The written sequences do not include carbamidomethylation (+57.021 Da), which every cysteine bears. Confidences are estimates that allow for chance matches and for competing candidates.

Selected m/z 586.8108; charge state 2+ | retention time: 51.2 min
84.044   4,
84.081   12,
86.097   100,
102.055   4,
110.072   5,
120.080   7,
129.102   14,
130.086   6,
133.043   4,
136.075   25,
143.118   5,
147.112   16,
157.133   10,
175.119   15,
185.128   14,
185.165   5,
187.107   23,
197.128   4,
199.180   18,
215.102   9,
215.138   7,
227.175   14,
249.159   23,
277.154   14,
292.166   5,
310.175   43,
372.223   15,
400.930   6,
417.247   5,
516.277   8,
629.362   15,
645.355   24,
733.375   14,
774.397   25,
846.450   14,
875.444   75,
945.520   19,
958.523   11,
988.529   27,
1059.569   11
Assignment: DVTDILGSPQK
Estimated probability: 0.99
Mods: none
Elemental formula: C50H85N13O19
Calculated mass: 1171.6085 Da
Precursor error: -1.2 ppm
Share of listed intensity explained: 35%
Backbone bonds with an ion: 5 of 10
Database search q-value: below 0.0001
Protein: RING-type domain-containing protein (A0A3Q0KRC0)
Protein's organism: Schistosoma mansoni
Measured neutral mass: 1171.607 Da
Stretches of unproven order: D1-V2, T3-I5, G7-S8, P9-Q10
Assignments: 84.044 -> imm Q-NH3, 84.081 -> imm K-NH3, 86.097 -> imm L/I, 129.102 -> y1-H2O, 130.086 -> y1-NH3, 147.112 -> y1, 187.107 -> a2, 215.102 -> b2, 372.223 -> y3, 516.277 -> y5, 629.362 -> y6, 958.523 -> y9
Probably mixed in: LAITEVELER (2+, m/z 586.83): 175.119 -> y1, 185.128 -> b2, 417.247 -> y3, 645.355 -> y5, 774.397 -> y6, 875.444 -> y7, 988.529 -> y8, 1059.569 -> y9

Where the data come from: Species of origin: Schistosoma mansoni. Experimental condition: material: esophageal fragment of adult worm; time: adult, 45 days after mouse infection. Digestion: trypsin. The peptides were measured on Q Exactive HF.